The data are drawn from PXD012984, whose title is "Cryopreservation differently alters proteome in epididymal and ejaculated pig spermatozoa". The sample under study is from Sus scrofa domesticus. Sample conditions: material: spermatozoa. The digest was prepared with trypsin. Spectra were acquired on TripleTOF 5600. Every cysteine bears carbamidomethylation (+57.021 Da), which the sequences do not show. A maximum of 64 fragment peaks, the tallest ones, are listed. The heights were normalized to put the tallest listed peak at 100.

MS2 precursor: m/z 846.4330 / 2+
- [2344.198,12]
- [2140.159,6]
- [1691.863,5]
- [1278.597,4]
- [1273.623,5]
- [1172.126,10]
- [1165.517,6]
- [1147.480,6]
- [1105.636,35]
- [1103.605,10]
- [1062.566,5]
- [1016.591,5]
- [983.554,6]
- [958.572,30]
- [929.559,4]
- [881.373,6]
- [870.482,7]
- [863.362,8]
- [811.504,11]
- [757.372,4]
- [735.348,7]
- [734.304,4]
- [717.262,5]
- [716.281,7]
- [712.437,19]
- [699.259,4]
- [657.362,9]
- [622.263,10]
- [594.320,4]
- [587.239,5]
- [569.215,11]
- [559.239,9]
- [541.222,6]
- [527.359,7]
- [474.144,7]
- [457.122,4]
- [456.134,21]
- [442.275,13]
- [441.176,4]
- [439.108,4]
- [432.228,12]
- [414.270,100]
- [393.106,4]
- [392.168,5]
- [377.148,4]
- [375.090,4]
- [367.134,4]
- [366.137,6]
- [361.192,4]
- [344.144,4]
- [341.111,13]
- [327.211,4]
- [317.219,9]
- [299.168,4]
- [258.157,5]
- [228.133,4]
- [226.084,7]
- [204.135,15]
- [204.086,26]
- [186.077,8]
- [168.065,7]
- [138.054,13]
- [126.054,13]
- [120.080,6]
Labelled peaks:
204.135 → y2+
317.219 → y3+
414.270 → y4+
527.359 → y5+
712.437 → y7+
811.504 → y8+
958.572 → y9+
1105.636 → y10+
474.144 → b4+
587.239 → b5+
734.304 → b6+
881.373 → b7+
1165.517 → b10+
1278.597 → b11+
226.084 → b2-H2O+
341.111 → b3-H2O+
456.134 → b4-H2O+
457.122 → b4-NH3+
569.215 → b5-H2O+
716.281 → b6-H2O+
717.262 → b6-NH3+
863.362 → b7-H2O+
559.239 → a5+
1691.863 → precursor+
344.144 → internal-DDL
432.228 → internal-FVNA
120.080 → Imm-F
Candidate: ENDDLFFVNAIPLGK
Reliability: 99%
Modifications: none
Molecular formula: C78H118N18O24
Monoisotopic mass: 1690.8566 Da
Precursor mass error: -3.1 ppm
Measured neutral mass: 1690.851 Da